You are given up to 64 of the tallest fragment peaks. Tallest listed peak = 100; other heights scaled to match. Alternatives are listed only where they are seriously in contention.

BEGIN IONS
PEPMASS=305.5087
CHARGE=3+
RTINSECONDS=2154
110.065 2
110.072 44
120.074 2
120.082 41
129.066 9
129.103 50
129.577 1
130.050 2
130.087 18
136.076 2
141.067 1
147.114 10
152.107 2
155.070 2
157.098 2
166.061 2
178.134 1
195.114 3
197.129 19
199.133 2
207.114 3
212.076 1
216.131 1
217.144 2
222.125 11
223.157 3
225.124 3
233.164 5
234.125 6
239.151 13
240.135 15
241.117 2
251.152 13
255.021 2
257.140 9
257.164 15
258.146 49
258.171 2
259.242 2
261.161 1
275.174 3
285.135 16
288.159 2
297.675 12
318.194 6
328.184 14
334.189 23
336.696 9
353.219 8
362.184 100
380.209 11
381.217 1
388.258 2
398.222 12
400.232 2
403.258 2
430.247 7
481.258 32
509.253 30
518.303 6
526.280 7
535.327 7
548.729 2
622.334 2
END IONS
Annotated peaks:
H immonium: 110.072
F immonium: 120.082
y1-H2O: 129.103
y2-NH3^2: 129.577
y1-NH3: 130.087
y1: 147.114
int(LH-CO): 223.157
b2-H2O: 225.124
int(LH): 251.152
int(HF-CO): 257.140
y2-H2O: 257.164
y2-NH3: 258.146
int(FL): 261.161
y2: 275.174
int(HF): 285.135
y5-NH3^2: 328.184
y5^2: 336.696
b3-H2O: 362.184
y3: 388.258
int(LHF): 398.222
b4-H2O: 509.253
y4-NH3: 518.303
int(HFLQ): 526.280
y4: 535.327
b5-H2O: 622.334
Interpretation: ELHFLQK
Estimated confidence: 99%
PTMs: none | Chemical formula: C43H67N11O11 | Calculated mass: 913.5022 Da | Precursor mass error: +2.3 ppm | Share of listed intensity explained: 67% | Backbone bonds with an ion: 5 of 6 | Protein's organism: Homo sapiens | Precursor neutral mass: 913.504 Da | Order not fixed by the main ion series: E1-L2

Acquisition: The sample under study is from Homo sapiens. Proteolysis: trypsin. Fragmentation mode: HCD.